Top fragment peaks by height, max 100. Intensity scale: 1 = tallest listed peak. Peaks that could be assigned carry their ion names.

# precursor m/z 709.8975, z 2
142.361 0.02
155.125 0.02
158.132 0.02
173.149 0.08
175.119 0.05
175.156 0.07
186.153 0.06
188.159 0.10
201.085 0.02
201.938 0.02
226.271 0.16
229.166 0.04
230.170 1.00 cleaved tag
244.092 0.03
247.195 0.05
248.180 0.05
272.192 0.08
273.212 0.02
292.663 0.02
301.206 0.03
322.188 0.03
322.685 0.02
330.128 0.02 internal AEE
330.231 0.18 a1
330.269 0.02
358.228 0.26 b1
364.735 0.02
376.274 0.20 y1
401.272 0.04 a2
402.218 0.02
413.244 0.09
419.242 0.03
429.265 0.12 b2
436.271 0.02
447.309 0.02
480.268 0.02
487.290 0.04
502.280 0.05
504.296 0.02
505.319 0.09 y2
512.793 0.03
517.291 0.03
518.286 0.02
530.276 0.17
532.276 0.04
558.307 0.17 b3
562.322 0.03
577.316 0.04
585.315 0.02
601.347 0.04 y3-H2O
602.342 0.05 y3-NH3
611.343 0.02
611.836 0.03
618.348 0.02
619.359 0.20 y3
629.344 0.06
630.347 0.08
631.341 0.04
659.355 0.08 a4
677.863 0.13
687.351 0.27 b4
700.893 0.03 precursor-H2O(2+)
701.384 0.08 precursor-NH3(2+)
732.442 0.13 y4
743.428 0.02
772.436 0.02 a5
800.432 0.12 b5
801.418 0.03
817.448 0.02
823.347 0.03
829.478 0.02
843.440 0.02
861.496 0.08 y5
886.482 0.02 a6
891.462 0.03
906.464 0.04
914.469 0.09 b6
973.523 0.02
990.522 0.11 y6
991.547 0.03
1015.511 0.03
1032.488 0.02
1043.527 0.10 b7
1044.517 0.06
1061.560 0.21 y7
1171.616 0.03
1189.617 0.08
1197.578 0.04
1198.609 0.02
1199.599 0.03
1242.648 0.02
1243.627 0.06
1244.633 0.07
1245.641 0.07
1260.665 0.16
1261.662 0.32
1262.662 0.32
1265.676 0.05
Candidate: [TMT6plex]-QAEELNEK[TMT6plex]
P(correct): 0.99
Next best: nothing close
Modified residues: a TMT 6/10/11-plex tag on the N-terminus and a TMT 6/10/11-plex tag on K8
Share of listed intensity explained: 50%
Backbone bonds with an ion: 7 of 7
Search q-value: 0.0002
Source protein: ATP-dependent DNA helicase Q1 (RECQL, P46063)
Position in protein: 502-509
Taxon: Homo sapiens
Observed mass: 1417.780 Da

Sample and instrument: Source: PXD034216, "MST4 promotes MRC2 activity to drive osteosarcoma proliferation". In terms of species, the sample is from Homo sapiens. Sample details: strain: SaOS-2; material: osteosarcoma cells; tmt mix: MST4 overexpression and empty vector control, three replicates each. Digest: trypsin. These are HCD spectra acquired on Orbitrap Fusion.